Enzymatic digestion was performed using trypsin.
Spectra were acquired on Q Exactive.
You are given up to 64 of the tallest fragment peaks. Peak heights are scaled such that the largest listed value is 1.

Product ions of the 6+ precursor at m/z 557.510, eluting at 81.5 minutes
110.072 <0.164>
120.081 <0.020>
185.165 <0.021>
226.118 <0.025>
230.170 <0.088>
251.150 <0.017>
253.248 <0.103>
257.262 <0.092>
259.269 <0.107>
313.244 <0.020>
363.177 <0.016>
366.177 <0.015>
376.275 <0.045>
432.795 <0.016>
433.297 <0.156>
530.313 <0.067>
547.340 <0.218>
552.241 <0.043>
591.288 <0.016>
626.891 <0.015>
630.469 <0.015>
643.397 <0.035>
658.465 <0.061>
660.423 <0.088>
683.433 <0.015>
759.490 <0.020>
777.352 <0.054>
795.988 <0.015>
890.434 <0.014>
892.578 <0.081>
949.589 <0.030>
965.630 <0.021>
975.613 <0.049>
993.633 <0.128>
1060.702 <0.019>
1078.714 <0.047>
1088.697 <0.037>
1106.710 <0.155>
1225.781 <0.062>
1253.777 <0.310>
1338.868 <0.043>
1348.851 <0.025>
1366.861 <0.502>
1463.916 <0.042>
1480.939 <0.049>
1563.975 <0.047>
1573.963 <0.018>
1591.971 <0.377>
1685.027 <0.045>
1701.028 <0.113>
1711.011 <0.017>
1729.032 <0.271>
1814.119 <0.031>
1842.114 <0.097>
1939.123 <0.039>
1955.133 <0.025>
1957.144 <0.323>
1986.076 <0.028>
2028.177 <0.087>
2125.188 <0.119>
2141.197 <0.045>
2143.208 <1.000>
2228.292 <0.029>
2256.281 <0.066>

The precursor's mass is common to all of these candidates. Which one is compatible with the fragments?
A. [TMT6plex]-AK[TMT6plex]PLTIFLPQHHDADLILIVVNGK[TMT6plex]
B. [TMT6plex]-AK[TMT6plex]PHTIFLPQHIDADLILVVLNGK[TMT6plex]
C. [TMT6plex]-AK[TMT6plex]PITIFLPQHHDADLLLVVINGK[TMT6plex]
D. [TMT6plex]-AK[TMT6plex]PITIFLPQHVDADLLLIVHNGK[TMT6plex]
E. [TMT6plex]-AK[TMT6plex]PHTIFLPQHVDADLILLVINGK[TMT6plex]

Option B. b and y ions with a match: 9 for A, 19 for B, 11 for C, 4 for D and 14 for E.

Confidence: near certain, 99%
Assigned peaks:
y1: 376.275
y2: 433.297
y3: 547.340
y4: 660.423
y5: 759.490
b2: 658.465
b4: 892.578
b5: 993.633
b6: 1106.710
b7: 1253.777
b8: 1366.861
b9: 1463.916
b10: 1591.971
b11: 1729.032
b12: 1842.114
b13: 1957.144
b14: 2028.177
b15: 2143.208
b16: 2256.281
y3-NH3: 530.313
y4-NH3: 643.397
y11-H2O++: 683.433
b5-H2O: 975.613
b6-H2O: 1088.697
b8-H2O: 1348.851
b10-H2O: 1573.963
b11-H2O: 1711.011
b13-H2O: 1939.123
b15-H2O: 2125.188
a2: 630.469
a5: 965.630
a6: 1078.714
a7: 1225.781
a8: 1338.868
a10: 1563.975
a11: 1701.028
a12: 1814.119
a16: 2228.292
PQ internal: 226.118
HI internal: 251.150
PQH internal: 363.177
HID internal: 366.177
PQHID internal: 591.288
imm. H: 110.072
imm. F: 120.081
whole tag: 230.170